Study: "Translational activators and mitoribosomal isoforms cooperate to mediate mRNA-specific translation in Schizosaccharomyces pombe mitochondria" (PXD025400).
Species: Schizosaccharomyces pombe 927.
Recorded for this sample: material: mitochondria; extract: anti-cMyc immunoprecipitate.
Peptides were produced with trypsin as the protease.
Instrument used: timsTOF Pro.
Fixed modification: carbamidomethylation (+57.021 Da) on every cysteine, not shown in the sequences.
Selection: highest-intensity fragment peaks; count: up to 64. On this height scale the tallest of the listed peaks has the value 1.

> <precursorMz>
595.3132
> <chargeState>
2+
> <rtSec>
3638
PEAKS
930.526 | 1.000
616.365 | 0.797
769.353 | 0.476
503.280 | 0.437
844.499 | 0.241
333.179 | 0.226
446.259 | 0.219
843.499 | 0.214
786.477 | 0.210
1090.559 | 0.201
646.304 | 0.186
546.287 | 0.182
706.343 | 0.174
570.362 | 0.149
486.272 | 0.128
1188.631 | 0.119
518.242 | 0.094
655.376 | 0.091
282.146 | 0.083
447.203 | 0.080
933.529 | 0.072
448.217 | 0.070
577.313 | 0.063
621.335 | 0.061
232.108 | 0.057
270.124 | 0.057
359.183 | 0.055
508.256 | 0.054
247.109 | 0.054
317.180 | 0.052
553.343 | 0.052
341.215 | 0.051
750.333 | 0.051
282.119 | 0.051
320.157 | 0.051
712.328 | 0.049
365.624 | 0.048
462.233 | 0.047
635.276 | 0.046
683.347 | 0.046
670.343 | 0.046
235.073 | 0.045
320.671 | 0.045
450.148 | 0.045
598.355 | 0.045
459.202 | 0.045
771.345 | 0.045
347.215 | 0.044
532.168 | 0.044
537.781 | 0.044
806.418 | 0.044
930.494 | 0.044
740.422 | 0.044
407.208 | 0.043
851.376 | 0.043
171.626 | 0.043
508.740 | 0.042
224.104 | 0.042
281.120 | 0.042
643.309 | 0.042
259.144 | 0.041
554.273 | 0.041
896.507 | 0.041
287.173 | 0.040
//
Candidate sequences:
#1 VCSGGILGLGEK	0.99
Modified residues: only the fixed ones | Mass error: -4.5 ppm | Backbone bonds with an ion: 8 of 11 | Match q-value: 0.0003 | From protein: Biotin synthase (bio2, O59778) | Location: 205-216
Interpreted peaks:
  333.179 y3 +GEK
  446.259 y4 +L
  503.280 y5 +G
  616.365 y6 +L
  786.477 y8 +GI
  843.499 y9 +G
  930.526 y10 +S
  1090.559 y11 +C
  598.355 y6-H2O
  232.108 a2